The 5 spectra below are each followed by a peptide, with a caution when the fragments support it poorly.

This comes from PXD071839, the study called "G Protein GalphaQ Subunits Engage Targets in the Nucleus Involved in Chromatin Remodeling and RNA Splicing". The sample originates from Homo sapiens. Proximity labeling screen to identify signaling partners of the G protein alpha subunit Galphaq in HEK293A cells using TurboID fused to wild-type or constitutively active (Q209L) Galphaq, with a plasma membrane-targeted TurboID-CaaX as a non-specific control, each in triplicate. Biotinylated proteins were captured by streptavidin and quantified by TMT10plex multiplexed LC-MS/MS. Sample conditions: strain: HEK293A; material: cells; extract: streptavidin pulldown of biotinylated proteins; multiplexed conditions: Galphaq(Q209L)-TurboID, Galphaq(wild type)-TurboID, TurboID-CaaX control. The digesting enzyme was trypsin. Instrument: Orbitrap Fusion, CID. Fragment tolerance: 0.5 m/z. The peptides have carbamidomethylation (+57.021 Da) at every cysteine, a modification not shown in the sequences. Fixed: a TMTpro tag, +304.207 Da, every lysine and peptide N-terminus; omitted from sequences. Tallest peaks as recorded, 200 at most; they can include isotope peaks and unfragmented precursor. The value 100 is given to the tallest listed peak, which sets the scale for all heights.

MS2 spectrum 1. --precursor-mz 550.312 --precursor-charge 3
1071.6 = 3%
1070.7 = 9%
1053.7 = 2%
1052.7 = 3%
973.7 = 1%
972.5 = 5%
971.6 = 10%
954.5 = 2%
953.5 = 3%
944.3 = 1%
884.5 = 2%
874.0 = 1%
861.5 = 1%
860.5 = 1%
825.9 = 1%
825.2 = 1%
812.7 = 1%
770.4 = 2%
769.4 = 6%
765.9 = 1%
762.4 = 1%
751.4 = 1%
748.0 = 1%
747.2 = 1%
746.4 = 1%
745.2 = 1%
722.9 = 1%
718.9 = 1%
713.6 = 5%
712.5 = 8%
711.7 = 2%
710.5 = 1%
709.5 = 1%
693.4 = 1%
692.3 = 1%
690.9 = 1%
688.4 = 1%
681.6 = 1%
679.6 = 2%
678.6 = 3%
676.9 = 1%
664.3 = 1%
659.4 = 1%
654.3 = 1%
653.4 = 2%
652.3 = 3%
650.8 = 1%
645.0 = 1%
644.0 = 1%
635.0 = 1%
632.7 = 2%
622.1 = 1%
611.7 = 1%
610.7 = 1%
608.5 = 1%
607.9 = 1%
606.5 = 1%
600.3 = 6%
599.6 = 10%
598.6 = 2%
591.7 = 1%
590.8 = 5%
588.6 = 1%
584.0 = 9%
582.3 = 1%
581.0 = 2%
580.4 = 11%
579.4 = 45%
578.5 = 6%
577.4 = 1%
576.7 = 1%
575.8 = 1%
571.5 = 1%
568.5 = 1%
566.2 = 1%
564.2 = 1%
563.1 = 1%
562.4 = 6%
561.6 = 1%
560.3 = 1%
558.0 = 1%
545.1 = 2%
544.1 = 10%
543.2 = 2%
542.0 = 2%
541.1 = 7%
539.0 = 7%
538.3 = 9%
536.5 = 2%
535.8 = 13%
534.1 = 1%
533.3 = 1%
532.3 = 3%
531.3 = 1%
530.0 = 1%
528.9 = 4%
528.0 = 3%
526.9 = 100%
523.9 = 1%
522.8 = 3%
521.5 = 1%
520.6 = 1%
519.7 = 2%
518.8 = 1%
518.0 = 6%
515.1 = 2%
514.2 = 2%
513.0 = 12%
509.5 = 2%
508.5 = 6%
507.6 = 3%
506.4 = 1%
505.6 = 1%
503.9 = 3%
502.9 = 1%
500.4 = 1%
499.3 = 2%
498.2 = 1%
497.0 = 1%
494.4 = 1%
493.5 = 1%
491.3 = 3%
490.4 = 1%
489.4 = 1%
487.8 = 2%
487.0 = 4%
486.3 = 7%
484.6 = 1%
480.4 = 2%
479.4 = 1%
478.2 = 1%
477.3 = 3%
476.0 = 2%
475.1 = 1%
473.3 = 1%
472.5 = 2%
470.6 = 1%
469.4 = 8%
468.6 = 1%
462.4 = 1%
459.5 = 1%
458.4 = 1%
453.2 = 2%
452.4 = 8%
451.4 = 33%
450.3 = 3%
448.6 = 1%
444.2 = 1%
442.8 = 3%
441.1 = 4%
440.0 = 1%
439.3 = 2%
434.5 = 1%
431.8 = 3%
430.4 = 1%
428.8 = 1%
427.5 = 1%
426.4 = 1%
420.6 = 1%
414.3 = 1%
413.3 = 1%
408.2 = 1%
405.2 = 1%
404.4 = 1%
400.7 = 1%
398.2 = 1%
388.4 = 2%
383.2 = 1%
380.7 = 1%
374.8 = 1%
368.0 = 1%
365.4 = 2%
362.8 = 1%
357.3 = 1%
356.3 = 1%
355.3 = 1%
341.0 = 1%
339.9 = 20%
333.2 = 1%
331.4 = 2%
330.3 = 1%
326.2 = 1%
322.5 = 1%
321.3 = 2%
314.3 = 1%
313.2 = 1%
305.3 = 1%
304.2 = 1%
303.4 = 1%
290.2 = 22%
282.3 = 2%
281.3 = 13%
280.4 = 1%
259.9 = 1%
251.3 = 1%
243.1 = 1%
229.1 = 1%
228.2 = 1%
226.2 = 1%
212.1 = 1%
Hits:
- YMIGN(+0.98)SVQK, 70%
Precursor neutral mass: 1647.914 Da
Peak annotations:
290.2 y2++
339.9 y3++
442.8 b5++
451.4 y1
452.4 y1 M+1
469.4 y6++
486.3 b6++
526.9 b7-H2O++
535.8 b7++
562.4 y2-NH3
579.4 y2
580.4 y2 M+1
678.6 y3
712.5 b3
769.4 b4
770.4 b4 M+1
953.5 b6-H2O
971.6 b6
972.5 b6 M+1
1070.7 b7
1071.6 b7 M+1

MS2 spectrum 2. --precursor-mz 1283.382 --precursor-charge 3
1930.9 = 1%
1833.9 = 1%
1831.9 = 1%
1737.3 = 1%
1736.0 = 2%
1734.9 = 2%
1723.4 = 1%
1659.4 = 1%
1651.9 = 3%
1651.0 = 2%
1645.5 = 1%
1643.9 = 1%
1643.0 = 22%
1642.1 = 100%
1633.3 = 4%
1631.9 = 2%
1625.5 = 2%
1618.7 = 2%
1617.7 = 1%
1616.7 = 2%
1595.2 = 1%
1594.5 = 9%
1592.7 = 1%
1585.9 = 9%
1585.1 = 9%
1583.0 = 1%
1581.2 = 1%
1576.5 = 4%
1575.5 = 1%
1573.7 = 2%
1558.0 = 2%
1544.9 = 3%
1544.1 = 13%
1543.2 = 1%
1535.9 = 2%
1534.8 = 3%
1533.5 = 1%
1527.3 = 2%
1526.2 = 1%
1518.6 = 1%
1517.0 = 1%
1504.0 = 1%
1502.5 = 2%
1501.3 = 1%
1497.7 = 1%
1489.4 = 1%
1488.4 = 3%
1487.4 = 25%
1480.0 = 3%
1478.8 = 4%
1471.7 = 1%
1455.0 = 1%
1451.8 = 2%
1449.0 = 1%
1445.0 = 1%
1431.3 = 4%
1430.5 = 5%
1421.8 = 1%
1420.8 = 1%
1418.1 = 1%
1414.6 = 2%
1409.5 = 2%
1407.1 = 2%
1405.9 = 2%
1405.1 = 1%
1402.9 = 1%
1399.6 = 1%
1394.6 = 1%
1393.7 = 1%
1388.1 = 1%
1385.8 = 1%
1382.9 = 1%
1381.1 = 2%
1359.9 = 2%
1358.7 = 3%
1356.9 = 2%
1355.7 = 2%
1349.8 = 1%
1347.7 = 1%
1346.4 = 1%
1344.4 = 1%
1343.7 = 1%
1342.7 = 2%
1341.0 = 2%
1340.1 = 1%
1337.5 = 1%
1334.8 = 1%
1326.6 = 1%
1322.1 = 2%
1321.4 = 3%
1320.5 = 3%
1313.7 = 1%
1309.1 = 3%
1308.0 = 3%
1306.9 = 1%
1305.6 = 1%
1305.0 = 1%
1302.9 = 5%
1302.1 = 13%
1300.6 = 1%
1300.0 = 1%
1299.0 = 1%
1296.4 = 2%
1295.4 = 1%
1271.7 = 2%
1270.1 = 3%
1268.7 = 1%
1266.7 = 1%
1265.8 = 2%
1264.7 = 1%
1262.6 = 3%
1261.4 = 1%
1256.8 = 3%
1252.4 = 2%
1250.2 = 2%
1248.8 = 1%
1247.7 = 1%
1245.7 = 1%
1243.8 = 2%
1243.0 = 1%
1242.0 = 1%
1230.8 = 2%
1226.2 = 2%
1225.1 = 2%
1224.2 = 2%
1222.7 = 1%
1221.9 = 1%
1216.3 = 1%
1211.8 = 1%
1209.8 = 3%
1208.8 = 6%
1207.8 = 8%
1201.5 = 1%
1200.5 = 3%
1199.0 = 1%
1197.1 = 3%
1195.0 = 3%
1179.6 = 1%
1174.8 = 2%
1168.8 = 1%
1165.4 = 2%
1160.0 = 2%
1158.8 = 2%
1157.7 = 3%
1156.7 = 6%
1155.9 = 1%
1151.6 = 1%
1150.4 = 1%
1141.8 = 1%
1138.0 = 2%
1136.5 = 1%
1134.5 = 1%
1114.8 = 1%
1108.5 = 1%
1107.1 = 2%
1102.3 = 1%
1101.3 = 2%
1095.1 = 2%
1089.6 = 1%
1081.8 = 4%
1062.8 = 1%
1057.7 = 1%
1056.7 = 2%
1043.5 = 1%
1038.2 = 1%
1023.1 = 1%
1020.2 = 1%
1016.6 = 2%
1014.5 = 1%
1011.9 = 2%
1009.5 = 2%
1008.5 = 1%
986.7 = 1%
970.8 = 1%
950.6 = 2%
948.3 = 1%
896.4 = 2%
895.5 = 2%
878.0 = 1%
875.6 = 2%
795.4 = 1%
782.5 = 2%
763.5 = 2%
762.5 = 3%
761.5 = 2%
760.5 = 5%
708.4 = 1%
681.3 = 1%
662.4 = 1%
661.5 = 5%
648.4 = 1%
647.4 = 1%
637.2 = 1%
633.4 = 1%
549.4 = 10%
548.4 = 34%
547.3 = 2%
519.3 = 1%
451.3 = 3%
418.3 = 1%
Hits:
- LTQLPEAVGECESLTELVLTENQLLTLPK as its M+1 isotope, 35%
- LTQLPEAVGECESLTELVLTEN(+0.98)QLLTLPK, 10%
Precursor neutral mass: 3847.124 Da (M+1 peak)
Peak annotations, assuming the first:
451.3 y1
548.4 y2
549.4 y2 M+1
661.5 y3
662.4 y3 M+1
760.5 b4
761.5 b4 M+1
762.5 y4
875.6 y5
1156.7 b8
1157.7 b8 M+1
1230.8 y8
1430.5 b23++
1585.1 b26-H2O++

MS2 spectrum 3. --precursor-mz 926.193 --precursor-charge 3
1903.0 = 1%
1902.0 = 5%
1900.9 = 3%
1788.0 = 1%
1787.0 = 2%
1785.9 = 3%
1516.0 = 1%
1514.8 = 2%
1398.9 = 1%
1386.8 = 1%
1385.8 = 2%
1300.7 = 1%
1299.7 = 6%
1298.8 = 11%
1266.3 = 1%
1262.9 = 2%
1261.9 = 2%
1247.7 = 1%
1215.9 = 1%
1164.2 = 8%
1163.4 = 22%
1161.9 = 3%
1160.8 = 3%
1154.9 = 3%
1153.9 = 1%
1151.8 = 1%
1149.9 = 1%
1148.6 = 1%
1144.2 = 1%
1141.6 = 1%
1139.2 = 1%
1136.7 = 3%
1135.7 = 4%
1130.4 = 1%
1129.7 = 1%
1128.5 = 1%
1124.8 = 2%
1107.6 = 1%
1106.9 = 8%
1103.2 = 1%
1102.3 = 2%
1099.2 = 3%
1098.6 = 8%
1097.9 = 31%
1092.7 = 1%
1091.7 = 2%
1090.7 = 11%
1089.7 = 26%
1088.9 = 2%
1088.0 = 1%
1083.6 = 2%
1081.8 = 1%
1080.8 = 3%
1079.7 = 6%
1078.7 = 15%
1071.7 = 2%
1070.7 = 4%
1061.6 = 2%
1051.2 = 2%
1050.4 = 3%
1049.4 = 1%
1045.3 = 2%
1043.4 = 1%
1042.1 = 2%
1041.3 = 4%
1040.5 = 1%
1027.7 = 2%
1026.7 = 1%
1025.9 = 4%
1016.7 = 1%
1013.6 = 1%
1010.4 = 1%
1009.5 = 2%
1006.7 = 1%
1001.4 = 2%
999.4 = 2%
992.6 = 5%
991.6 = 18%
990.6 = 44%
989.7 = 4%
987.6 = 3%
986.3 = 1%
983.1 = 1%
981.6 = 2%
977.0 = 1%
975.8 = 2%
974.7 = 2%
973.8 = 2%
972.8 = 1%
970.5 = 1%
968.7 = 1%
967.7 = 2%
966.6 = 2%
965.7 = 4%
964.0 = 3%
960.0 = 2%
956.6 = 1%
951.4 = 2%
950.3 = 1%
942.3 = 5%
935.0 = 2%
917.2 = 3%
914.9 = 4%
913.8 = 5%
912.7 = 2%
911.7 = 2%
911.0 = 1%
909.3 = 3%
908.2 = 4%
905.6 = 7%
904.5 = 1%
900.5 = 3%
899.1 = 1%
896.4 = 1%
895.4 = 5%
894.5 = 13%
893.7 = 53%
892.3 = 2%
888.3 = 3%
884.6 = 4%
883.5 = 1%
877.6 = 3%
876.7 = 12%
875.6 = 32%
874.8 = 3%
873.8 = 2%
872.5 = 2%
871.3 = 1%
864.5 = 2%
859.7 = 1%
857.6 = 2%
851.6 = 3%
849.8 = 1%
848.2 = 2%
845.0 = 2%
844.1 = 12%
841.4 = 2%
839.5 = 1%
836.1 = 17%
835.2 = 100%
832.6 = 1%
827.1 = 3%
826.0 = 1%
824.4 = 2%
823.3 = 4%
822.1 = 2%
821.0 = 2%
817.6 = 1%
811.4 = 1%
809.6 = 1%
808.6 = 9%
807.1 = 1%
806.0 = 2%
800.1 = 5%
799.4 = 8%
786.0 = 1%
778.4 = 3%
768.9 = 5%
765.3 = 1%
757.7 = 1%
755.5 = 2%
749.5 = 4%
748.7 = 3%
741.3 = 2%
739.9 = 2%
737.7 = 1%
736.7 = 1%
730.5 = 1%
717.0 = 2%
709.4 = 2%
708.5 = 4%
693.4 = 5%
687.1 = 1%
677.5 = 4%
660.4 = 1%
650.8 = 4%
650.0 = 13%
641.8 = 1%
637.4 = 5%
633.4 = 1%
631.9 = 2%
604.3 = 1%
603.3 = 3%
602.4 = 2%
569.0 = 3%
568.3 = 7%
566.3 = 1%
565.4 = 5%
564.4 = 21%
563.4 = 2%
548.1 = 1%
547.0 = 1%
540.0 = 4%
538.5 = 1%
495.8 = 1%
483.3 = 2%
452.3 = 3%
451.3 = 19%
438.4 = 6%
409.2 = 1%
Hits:
- ALLYEAIGYSETAVDPTLLK as its M+1 isotope, 99%
Modifications: only the fixed ones
Bonds covered: 13 of 19
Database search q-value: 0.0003
Precursor neutral mass: 2775.557 Da (M+1 peak)
Peak annotations:
451.3 y1
452.3 y1 M+1
564.4 y2
565.4 y2 M+1
650.0 b9++
677.5 y3
693.4 b10++
808.6 b12++
835.2 b13-H2O++
844.1 b13++
875.6 y5
876.7 y5 M+1
893.7 b14++
965.7 b6
966.6 b6 M+1
990.6 y6
991.6 y6 M+1
1078.7 b7
1079.7 b7 M+1
1089.7 y7
1090.7 y7 M+1
1097.9 b18-H2O++
1106.9 b18++
1135.7 b8
1136.7 b8 M+1
1160.8 y8
1161.9 y8 M+1
1163.4 b19++
1261.9 y9
1262.9 y9 M+1
1298.8 b9
1299.7 b9 M+1
1785.9 b14
1787.0 b14 M+1
1900.9 b15

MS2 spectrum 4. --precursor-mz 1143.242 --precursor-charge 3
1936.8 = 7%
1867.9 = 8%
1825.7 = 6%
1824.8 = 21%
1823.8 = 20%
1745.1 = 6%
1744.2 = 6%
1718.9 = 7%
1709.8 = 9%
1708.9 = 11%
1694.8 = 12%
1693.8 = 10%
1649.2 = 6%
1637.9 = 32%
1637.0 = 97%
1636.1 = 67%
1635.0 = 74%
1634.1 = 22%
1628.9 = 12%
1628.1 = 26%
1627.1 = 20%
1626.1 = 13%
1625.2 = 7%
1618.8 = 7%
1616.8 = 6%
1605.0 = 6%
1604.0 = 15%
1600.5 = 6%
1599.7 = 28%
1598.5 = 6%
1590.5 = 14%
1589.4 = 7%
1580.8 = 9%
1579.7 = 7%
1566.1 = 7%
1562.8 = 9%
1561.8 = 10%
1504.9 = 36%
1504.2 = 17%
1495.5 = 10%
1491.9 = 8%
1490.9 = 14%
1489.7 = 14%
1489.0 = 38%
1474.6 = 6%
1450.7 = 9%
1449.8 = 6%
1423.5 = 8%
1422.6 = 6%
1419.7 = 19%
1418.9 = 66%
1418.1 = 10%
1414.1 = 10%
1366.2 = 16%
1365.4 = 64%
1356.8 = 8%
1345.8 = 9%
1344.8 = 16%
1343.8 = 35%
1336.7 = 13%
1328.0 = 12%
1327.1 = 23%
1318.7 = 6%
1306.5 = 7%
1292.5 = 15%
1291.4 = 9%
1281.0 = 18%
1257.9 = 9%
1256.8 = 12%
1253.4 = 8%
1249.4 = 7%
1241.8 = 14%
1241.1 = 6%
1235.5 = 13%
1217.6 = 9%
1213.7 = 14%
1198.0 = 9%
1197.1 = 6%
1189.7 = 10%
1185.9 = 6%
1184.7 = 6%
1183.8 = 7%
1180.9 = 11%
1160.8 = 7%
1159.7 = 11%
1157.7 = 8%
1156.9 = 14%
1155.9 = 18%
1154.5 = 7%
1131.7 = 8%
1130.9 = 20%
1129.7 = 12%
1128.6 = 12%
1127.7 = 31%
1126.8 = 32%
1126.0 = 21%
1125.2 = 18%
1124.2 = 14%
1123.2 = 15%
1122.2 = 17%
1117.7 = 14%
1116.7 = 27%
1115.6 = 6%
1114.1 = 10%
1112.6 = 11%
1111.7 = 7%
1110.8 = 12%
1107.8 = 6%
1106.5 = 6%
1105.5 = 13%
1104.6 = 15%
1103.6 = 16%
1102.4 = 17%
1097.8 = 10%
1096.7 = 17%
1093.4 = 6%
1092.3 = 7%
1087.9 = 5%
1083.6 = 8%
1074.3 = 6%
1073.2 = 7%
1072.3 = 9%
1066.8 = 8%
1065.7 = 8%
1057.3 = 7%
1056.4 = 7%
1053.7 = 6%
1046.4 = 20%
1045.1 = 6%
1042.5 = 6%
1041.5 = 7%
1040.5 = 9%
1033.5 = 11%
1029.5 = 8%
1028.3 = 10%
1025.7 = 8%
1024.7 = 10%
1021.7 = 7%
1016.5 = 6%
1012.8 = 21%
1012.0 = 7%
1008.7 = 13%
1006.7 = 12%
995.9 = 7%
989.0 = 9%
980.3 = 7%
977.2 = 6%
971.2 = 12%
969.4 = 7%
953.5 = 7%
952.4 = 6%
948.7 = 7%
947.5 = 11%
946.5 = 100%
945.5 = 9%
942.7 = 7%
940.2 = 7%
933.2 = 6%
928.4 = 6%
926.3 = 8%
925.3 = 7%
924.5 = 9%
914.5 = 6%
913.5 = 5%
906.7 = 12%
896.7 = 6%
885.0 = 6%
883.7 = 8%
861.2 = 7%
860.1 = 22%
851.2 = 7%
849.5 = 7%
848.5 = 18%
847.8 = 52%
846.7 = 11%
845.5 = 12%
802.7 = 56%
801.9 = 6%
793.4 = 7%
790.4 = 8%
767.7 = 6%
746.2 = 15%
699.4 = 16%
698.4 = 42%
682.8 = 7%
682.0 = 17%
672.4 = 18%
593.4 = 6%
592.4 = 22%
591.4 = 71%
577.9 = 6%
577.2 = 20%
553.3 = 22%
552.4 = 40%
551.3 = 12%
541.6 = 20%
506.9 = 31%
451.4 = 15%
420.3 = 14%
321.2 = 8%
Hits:
- DYDFTSTTTNEEDLFSEDEKK as its M+1 isotope, 90%
- DYDFTSTTTN(+0.98)EEDLFSEDEKK, 5%
The 1 Da shift has two readings: isotope or deamidation.
Modifications: only the fixed ones
Bonds covered: 17 of 20
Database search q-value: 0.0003
Precursor neutral mass: 3426.704 Da (M+1 peak)
Peak annotations, assuming the first:
420.3 b1
451.4 y1
506.9 y3++
698.4 b3
699.4 b3 M+1
746.2 y7++
790.4 b11++
802.7 y8++
845.5 b4
883.7 y2
924.5 y10++
946.5 b5
947.5 b5 M+1
989.0 y11++
1012.8 y3
1033.5 b6
1046.4 y12++
1096.7 y13++
1116.7 b7-H2O
1117.7 b7-H2O M+1
1198.0 y15++
1217.6 b8-H2O
1235.5 b8
1256.8 y5
1257.9 y5 M+1
1318.7 b9-H2O
1336.7 b9
1343.8 y6
1344.8 y6 M+1
1365.4 y18++
1450.7 b10
1489.0 b20++
1504.2 y20++
1579.7 b11
1604.0 y8
1605.0 y8 M+1
1708.9 b12
1709.8 b12 M+1
1718.9 y9
1823.8 b13
1824.8 b13 M+1
1936.8 b14

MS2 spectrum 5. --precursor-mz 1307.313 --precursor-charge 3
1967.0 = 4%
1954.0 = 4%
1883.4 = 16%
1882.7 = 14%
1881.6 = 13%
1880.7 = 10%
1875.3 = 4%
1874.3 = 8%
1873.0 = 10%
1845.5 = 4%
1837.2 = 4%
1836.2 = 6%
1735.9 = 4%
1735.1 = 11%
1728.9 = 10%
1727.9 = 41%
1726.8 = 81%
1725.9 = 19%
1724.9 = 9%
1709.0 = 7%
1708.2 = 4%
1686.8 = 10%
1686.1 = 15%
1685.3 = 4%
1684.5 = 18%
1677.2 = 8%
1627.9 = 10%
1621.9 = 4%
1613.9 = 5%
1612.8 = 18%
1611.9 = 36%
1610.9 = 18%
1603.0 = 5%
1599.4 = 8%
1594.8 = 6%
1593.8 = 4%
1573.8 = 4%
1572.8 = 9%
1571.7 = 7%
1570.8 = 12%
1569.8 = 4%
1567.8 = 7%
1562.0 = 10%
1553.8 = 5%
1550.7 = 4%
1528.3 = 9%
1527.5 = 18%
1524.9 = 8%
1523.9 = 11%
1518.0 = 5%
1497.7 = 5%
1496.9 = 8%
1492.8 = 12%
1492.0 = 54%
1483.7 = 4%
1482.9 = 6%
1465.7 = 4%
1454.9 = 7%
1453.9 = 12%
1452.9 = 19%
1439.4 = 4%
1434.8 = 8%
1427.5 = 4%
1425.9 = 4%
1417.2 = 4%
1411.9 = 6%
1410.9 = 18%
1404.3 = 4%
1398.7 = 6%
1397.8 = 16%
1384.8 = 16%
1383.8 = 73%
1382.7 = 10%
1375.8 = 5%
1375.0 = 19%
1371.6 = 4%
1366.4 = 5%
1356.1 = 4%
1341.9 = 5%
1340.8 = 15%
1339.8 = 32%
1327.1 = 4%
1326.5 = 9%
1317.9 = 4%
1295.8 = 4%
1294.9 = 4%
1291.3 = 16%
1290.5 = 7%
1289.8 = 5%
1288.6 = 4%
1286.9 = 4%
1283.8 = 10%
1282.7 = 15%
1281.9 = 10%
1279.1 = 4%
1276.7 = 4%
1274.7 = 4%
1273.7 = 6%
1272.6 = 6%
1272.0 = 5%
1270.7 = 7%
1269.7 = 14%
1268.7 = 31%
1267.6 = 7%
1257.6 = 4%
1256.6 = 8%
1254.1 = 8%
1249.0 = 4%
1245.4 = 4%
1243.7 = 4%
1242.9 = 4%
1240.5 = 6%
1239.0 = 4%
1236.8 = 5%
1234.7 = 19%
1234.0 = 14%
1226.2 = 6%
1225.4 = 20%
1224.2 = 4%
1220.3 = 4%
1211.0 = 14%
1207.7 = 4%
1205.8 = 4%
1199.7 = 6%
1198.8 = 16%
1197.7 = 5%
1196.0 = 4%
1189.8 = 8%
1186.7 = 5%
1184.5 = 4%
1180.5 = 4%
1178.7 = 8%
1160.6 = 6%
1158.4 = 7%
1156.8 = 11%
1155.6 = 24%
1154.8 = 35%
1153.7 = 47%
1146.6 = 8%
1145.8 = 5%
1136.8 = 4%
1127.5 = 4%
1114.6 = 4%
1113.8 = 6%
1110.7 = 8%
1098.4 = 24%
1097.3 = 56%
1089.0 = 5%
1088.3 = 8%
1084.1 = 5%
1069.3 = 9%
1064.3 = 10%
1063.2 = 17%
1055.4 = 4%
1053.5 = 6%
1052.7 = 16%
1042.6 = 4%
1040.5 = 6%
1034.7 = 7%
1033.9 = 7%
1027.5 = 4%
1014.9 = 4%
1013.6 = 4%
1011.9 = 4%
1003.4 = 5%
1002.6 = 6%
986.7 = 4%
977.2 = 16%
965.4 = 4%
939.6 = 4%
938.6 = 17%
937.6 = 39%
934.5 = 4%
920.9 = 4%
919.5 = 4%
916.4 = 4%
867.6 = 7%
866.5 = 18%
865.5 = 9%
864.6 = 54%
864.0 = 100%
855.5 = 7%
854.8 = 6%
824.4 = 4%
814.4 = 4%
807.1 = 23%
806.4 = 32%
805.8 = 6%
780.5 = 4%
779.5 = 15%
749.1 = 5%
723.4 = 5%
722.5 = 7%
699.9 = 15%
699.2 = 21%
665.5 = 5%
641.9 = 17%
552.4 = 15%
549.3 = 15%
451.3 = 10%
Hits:
- EDEKGDDVDDPENQNSALADTDASGGLTK as its M+1 isotope, 45%
- EDEKGDDVDDPENQN(+0.98)SALADTDASGGLTK, 20%
- EDEKGDDVDDPENQ(+0.98)NSALADTDASGGLTK, 15%
- EDEKGDDVDDPEN(+0.98)QNSALADTDASGGLTK, 10%
Precursor neutral mass: 3918.917 Da (M+1 peak)
Peak annotations, assuming the first:
451.3 y1
549.3 b2
552.4 y2
641.9 b6++
665.5 y3
722.5 y4
779.5 y5
780.5 y5 M+1
806.4 y14++ or b9++
864.0 b10++
866.5 y6
867.6 y6 M+1
919.5 y7-H2O
937.6 y7
938.6 y7 M+1
977.2 b12++
1052.7 y8
1053.5 y8 M+1
1097.3 y19++
1110.7 b4
1153.7 y9
1189.8 b16-H2O++
1198.8 b16++
1234.0 b17++
1268.7 y10
1269.7 y10 M+1
1282.7 b6
1283.8 b6 M+1
1326.5 b19++
1339.8 y11
1340.8 y11 M+1
1383.8 b20++
1397.8 b7
1398.7 b7 M+1
1452.9 y12
1453.9 y12 M+1
1492.0 b22++
1496.9 b8
1497.7 b8 M+1
1523.9 y13
1524.9 y13 M+1
1527.5 b23++
1562.0 b24-H2O++
1570.8 b24++
1594.8 b9-NH3
1599.4 b25++
1610.9 y14
1611.9 b9
1612.8 b9 M+1
1627.9 b26++
1684.5 b27++
1686.1 y27++
1724.9 y15
1725.9 b28-H2O++
1726.8 b10
1727.9 b10 M+1
1735.1 b28++ or y28-NH3++
1967.0 y17